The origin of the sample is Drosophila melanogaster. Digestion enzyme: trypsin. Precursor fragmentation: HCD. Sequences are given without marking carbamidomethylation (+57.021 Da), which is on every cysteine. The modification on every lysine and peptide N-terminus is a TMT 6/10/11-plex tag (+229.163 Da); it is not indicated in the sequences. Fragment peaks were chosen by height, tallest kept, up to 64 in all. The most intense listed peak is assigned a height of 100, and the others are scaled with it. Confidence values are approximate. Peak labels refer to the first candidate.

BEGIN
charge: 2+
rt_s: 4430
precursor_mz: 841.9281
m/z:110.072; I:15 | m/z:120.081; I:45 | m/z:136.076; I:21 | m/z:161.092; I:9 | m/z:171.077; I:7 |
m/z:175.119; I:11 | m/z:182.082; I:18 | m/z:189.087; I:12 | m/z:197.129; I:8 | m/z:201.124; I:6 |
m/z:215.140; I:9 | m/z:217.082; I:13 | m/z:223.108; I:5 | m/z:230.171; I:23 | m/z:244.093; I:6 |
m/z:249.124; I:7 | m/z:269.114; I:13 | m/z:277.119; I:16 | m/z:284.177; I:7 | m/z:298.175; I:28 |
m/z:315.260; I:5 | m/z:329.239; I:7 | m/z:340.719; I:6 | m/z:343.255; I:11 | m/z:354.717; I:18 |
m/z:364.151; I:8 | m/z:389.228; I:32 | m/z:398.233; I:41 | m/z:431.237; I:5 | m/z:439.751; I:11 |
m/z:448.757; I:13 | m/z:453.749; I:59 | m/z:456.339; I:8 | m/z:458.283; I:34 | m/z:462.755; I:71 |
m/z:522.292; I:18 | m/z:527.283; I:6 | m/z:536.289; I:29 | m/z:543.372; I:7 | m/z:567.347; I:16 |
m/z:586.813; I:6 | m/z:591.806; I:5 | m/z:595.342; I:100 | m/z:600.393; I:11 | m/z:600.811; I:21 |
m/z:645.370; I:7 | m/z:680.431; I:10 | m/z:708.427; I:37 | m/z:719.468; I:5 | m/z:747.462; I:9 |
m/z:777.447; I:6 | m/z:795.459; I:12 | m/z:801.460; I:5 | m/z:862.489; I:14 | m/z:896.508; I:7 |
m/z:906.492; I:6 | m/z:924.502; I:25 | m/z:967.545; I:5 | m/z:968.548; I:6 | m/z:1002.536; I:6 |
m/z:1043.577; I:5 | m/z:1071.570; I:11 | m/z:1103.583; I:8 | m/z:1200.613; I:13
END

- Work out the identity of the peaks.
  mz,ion
182.08,y1 +Y
269.11,y2 +S
329.24,b1 +V
458.28,b2 +E
595.34,b3 +H
708.43,b4 +I
795.46,b5 +S
924.50,b6 +E
462.76,b6^2+
1071.57,b7 +F
536.29,b7^2+
1200.61,b8 +E
600.81,b8^2+
777.45,b5-H2O
906.49,b6-H2O
453.75,b6-H2O^2+
527.28,b7-H2O^2+
591.81,b8-H2O^2+
567.35,a3
680.43,a4
896.51,a6
1043.58,a7
161.09,TS-CO internal
171.08,TS-H2O internal
189.09,TS internal
197.13,LT-H2O internal
201.12,IS internal
215.14,LT internal
217.08,SE internal
249.12,EF-CO internal
277.12,EF internal
364.15,SEF internal
110.07,imm H
120.08,imm F
136.08,imm Y
230.17,intact tag

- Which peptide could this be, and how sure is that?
    VEHISEFELTSY (almost certain, 99%)

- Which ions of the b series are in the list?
  b1, b2, b3, b4, b5, b6, b7 and b8.

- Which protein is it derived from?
  Presequence protease, mitochondrial (CG3107, Q9V9E3), residues 78 to 89.

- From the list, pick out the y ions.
  y1 and y2.

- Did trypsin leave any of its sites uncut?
  Zero missed sites.